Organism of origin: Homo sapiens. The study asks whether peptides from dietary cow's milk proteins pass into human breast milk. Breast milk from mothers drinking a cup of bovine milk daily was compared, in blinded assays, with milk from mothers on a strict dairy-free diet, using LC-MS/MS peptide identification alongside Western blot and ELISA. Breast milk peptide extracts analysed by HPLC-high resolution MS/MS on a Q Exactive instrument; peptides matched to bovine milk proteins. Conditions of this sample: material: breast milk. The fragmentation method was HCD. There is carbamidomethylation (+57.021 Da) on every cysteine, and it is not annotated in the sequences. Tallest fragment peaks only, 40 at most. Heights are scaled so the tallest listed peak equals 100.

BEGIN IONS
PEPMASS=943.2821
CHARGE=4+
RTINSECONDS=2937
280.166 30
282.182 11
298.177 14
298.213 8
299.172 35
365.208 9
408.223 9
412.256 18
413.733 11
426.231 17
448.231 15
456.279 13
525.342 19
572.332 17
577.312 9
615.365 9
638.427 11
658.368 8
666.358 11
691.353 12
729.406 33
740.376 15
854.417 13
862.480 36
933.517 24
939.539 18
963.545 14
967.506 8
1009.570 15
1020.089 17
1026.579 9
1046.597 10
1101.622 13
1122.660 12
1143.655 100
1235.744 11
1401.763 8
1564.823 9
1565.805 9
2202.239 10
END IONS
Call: VQALLLNQELLLNPTHQIYPVTQPLAPVHNPISV [0.90]
PTMs: none
Elemental formula: C174H281N45O48
Calculated mass: 3769.0931 Da
Mass error: +1.7 ppm
Measured neutral mass: 3769.099 Da
Order not fixed by the main ion series: V1-A3, N7-E9, L12-Q17, P20-Q23, P27-V28, H29-V34
Peak labels:
- PVT-H2O internal, 280.166
- PLA internal, 282.182
- PVT internal, 298.177
- ALL internal, 298.213
- b3, 299.172
- b4, 412.256
- PVHN internal, 448.231
- b5, 525.342
- y11²⁺, 572.332
- PTHQI internal, 577.312
- PLAPVH internal, 615.365
- b6, 638.427
- PVHNPI internal, 658.368
- y6, 666.358
- PTHQIY internal, 740.376
- y8, 862.480
- y9, 933.517
- b17²⁺, 963.545
- b9, 1009.570
- b18²⁺, 1020.089
- y10, 1046.597
- b19²⁺, 1101.622
- b10, 1122.660
- y11, 1143.655
- b11, 1235.744
- b19, 2202.239